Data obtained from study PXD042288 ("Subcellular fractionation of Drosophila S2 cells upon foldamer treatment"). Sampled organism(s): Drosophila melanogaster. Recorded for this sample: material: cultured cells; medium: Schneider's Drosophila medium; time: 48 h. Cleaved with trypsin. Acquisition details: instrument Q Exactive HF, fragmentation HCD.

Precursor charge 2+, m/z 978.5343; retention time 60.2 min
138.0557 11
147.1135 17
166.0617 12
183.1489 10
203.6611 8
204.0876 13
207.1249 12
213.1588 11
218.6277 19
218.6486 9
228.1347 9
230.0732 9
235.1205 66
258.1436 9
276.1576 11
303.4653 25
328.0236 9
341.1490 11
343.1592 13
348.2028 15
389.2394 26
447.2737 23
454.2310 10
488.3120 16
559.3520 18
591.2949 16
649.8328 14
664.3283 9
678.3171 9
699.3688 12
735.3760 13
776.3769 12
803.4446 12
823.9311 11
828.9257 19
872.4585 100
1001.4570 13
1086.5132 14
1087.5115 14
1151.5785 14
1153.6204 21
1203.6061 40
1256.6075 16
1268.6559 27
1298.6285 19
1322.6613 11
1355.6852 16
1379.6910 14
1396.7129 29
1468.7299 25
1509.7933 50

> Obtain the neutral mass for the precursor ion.
Applying (m/z − 1.00728) × 2 yields 1955.054 Da.

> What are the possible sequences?
VLPHLQDSGGFFVAVLEK
Reliability: 99%

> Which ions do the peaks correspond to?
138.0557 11 ?
147.1135 17 y1
166.0617 12 ?
183.1489 10 ?
203.6611 8 ?
204.0876 13 ?
207.1249 12 int PH-CO
213.1588 11 b2
218.6277 19 ?
218.6486 9 ?
228.1347 9 ?
230.0732 9 ?
235.1205 66 int PH
258.1436 9 y2-H2O
276.1576 11 y2
303.4653 25 ?
328.0236 9 ?
341.1490 11 ?
343.1592 13 ?
348.2028 15 int LPH
389.2394 26 y3
447.2737 23 b4
454.2310 10 ?
488.3120 16 y4
559.3520 18 y5
591.2949 16 ?
649.8328 14 b12++
664.3283 9 ?
678.3171 9 int PHLQDS
699.3688 12 b13++
735.3760 13 ?
776.3769 12 ?
803.4446 12 b7
823.9311 11 y15++
828.9257 19 ?
872.4585 100 y16++
1001.4570 13 ?
1086.5132 14 ?
1087.5115 14 ?
1151.5785 14 b11
1153.6204 21 y11
1203.6061 40 ?
1256.6075 16 ?
1268.6559 27 y12
1298.6285 19 ?
1322.6613 11 ?
1355.6852 16 ?
1379.6910 14 b13-H2O
1396.7129 29 y13
1468.7299 25 ?
1509.7933 50 y14

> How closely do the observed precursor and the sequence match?
The m/z calculates to 978.5331, so the error is +1.2 ppm.

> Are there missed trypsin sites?
No missed cleavages.